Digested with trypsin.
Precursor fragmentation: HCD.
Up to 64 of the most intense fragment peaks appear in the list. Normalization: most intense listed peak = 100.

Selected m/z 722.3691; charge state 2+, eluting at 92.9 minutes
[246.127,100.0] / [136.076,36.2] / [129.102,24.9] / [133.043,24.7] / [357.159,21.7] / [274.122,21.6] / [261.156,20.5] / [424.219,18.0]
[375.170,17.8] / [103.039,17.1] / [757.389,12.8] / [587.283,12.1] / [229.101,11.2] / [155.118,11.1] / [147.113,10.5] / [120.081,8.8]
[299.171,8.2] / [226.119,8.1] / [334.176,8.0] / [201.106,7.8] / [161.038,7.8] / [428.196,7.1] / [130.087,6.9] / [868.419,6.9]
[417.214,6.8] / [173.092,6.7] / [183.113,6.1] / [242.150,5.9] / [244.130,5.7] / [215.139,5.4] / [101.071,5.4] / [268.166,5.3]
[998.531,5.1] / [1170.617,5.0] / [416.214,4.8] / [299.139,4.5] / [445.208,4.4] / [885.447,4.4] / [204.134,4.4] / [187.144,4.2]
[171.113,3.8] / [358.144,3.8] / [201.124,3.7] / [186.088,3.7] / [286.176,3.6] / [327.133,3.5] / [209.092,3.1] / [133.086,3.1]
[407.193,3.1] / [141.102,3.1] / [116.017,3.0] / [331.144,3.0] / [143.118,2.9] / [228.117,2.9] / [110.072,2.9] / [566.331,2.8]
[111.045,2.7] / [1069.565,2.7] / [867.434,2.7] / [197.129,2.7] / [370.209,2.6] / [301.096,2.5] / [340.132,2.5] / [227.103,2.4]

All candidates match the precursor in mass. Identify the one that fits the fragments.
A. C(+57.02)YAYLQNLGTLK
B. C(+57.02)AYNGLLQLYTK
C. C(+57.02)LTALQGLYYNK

Answer: C
b and y ions matched: 1 for A, 1 for B and 11 for C.

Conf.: 99%
Annotation:
  147.11 y1
  261.16 y2
  424.22 y3
  587.28 y4
  757.39 y6
  885.45 y7
  998.53 y8
  1069.57 y9
  1170.62 y10
  274.12 b2
  375.17 b3
  129.10 y1-18
  130.09 y1-17
  244.13 y2-17
  407.19 y3-17
  868.42 y7-17
  357.16 b3-18
  428.20 b4-18
  133.04 a1
  246.13 a2
  143.12 int(GL-28)
  171.11 int(GL)
  173.09 int(TA)
  186.09 int(QG)
  187.14 int(LT-28)
  197.13 int(LT-18)
  215.14 int(LT)
  242.15 int(LQ)
  268.17 int(LTA-18)
  286.18 int(LTA)
  299.14 int(YY-28)
  299.17 int(LQG)
  327.13 int(YY)
  334.18 int(GLY)
  370.21 int(ALQG)
  101.07 Q immonium
  136.08 Y immonium